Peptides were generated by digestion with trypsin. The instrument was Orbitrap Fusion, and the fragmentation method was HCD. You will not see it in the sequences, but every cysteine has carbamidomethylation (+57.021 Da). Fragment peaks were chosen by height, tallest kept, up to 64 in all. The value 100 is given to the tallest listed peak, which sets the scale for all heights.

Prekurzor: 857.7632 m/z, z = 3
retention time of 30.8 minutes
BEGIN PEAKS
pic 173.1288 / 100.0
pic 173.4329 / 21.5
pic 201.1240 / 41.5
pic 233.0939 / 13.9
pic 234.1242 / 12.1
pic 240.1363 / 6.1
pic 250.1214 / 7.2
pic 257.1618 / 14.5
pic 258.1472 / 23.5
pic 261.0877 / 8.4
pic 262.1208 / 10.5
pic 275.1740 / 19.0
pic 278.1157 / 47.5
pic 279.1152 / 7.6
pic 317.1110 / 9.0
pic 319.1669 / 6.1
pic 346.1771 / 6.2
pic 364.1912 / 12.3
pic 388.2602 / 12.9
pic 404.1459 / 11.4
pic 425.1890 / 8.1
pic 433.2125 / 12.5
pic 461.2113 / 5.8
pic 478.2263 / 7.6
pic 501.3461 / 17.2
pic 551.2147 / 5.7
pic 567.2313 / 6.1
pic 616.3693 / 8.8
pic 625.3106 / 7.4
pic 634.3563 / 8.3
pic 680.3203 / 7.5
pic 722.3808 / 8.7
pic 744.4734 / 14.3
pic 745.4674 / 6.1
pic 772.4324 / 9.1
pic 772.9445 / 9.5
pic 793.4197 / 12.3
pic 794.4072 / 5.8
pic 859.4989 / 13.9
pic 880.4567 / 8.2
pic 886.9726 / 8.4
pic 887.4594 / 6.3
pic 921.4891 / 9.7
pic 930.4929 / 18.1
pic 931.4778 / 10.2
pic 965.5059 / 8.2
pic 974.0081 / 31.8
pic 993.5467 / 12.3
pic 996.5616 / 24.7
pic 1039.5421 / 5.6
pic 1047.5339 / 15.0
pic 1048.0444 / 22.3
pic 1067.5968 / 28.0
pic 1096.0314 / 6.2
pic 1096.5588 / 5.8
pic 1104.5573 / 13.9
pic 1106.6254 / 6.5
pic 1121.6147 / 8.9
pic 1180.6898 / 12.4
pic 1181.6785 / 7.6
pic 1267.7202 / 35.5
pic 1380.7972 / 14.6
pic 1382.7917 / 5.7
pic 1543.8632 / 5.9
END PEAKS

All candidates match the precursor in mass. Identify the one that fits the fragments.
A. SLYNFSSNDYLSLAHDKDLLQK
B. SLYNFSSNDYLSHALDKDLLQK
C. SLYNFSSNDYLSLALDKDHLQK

SLYNFSSNDYLSLAHDKDLLQK, labeled A. Per candidate, the matched b and y ions number 22 for A, 20 for B and 18 for C.

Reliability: 99%
Assigned peaks: 275.1740: y2 +QK, 388.2602: y3 +L, 501.3461: y4 +L, 616.3693: y5 +D, 744.4734: y6 +K, 859.4989: y7 +D, 996.5616: y8 +H, 1067.5968: y9 +A, 1180.6898: y10 +L, 1267.7202: y11 +S, 634.3563: y11^2+, 1380.7972: y12 +L, 1543.8632: y13 +Y, 772.4324: y13^2+, 886.9726: y15^2+ +ND, 930.4929: y16^2+ +S, 974.0081: y17^2+ +S, 1047.5339: y18^2+ +F, 1104.5573: y19^2+ +N, 201.1240: b2 +SL, 364.1912: b3 +Y, 478.2263: b4 +N, 625.3106: b5 +F, 257.1618: y2-H2O, 258.1472: y2-NH3, 921.4891: y16-H2O^2+, 965.5059: y17-NH3^2+, 1096.0314: y19-NH3^2+, 346.1771: b3-H2O, 461.2113: b4-NH3, 173.1288: a2, 234.1242: int. NF-CO, 250.1214: int. YN-CO, 262.1208: int. NF, 278.1157: int. YN, 317.1110: int. SND, 404.1459: int. SSND, 425.1890: int. YNF, 1048.0444: y18^2+ isotope